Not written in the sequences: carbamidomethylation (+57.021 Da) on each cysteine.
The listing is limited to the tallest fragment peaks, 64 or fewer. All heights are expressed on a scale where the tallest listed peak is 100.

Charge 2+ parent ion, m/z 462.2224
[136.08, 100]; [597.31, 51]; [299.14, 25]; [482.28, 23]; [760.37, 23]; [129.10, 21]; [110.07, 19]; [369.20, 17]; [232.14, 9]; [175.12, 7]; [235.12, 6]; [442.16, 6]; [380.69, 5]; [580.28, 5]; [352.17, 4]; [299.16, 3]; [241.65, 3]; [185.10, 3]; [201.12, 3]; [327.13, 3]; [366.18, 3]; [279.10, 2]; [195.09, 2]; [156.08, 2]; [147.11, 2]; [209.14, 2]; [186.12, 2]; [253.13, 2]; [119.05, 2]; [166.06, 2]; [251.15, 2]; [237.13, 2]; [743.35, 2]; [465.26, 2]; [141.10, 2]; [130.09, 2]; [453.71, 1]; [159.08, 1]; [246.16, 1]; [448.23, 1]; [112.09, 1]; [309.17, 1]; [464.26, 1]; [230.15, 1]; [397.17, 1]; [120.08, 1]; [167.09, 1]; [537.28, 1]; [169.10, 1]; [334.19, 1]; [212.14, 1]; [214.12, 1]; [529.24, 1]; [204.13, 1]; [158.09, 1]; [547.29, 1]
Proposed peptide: YYDIHGR
How sure: near certain, 99%
Competing matches: n/a
Theoretical neutral mass: 922.4297 Da
Precursor mass error: +0.6 ppm
Bonds covered: 6 of 6
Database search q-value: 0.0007
Order taken from the database: none
Annotation: H immonium = 110.07, R-NH3 immonium = 112.09, Y immonium = 136.08, y1-NH3 = 158.09, internal HG-CO = 167.09, y1 = 175.12, internal HG = 195.09, y2 = 232.14, y4++ = 241.65, internal IH = 251.15, internal YD = 279.10, a2 = 299.14, y5++ = 299.16, b2 = 327.13, y3-NH3 = 352.17, internal DIH = 366.18, y3 = 369.20, y6++ = 380.69, b3 = 442.16, precursor-NH3++ = 453.71, y4-NH3 = 465.26, y4 = 482.28, internal YDIH = 529.24, y5-NH3 = 580.28, y5 = 597.31, y6-NH3 = 743.35, y6 = 760.37

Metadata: The protein sample was treated with trypsin for digestion. MS instrument: Orbitrap Exploris 480 | fragmentation: HCD.